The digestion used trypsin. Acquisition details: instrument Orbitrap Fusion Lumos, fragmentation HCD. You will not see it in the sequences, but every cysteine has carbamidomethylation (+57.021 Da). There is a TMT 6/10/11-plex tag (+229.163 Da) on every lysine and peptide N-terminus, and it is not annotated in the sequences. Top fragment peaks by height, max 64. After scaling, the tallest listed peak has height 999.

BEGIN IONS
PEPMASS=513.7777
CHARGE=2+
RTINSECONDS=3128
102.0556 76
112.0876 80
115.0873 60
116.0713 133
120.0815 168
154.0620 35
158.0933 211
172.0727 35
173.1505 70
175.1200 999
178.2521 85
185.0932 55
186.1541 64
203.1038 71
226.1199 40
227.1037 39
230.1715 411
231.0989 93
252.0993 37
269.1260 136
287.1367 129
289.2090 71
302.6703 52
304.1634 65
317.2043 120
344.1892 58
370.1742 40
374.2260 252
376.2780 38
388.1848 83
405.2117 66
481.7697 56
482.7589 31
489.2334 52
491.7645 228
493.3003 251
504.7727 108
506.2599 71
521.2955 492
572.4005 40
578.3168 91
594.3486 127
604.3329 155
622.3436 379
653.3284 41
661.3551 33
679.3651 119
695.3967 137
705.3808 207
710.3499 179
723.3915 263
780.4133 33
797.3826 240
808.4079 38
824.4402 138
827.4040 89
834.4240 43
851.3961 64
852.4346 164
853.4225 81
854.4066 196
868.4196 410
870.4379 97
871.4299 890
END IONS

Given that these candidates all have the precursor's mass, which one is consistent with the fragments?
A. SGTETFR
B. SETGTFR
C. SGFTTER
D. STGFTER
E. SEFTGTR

Option C, SGFTTER. The counts of b and y ions that match are 6 for A, 4 for B, 12 for C, 8 for D and 4 for E.

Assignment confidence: 0.99
Peak annotations:
  102.0556 E immonium
  112.0876 R-17 immonium
  120.0815 F immonium
  158.0933 y1-17
  175.1200 y1
  185.0932 internal TT-18
  203.1038 internal TT
  230.1715 whole tag
  231.0989 internal TE
  287.1367 y2-17
  289.2090 a1
  304.1634 y2
  317.2043 b1
  374.2260 b2
  388.1848 y3-17
  405.2117 y3
  489.2334 y4-17
  493.3003 a3
  504.7727 precursor-18^2+
  506.2599 y4
  521.2955 b3
  594.3486 a4
  604.3329 b4-18
  622.3436 b4
  653.3284 y5
  695.3967 a5
  705.3808 b5-18
  710.3499 y6
  723.3915 b5
  824.4402 a6
  834.4240 b6-18
  852.4346 b6